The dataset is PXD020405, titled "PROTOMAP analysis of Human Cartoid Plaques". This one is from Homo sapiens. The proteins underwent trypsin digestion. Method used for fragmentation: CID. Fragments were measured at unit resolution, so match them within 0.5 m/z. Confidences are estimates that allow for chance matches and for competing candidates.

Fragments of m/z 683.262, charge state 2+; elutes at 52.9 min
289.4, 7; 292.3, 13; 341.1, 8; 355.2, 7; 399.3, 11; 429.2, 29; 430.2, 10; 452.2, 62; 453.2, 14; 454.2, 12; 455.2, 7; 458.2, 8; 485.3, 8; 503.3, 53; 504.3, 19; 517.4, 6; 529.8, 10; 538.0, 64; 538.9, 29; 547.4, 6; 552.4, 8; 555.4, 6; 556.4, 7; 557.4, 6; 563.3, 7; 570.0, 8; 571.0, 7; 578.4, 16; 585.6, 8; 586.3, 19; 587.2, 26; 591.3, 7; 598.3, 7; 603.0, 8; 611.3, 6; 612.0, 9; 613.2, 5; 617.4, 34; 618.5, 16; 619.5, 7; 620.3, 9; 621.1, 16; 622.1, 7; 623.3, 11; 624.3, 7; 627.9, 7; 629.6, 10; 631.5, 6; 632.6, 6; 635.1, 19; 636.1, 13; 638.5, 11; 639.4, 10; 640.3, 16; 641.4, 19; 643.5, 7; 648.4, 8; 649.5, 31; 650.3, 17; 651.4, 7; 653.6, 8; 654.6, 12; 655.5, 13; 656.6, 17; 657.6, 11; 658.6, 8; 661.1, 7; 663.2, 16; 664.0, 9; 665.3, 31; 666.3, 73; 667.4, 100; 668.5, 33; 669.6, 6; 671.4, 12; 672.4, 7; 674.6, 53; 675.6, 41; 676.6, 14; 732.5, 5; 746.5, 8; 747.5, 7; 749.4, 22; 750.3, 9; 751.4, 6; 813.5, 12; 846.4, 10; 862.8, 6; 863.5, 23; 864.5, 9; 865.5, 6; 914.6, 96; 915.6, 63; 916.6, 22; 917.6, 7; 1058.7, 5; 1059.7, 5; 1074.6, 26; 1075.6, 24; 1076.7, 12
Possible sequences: {"C[Carbamidomethyl]MC[Carbamidomethyl]PAENPGC[Propionamide]R": "about even, 55%"}
Measured neutral mass: 1364.509 Da
Fragment annotation: 914.6 (y8) | 538.0 (y9 2+) | 915.6 (y8 isotope) | 452.2 (b3) | 674.6 (prec-H2O 2+) | 503.3 (y4) | 617.4 (y5) | 1074.6 (y9) | 863.5 (b7) | 749.4 (b6) | 504.3 (y4 isotope) | 618.5 (y5 isotope) | 453.2 (b3 isotope) | 292.3 (b2) | 846.4 (b7-NH3) | 864.5 (b7 isotope) | 620.3 (b5) | 750.3 (b6 isotope) | 746.5 (y6) | 485.3 (y4-H2O)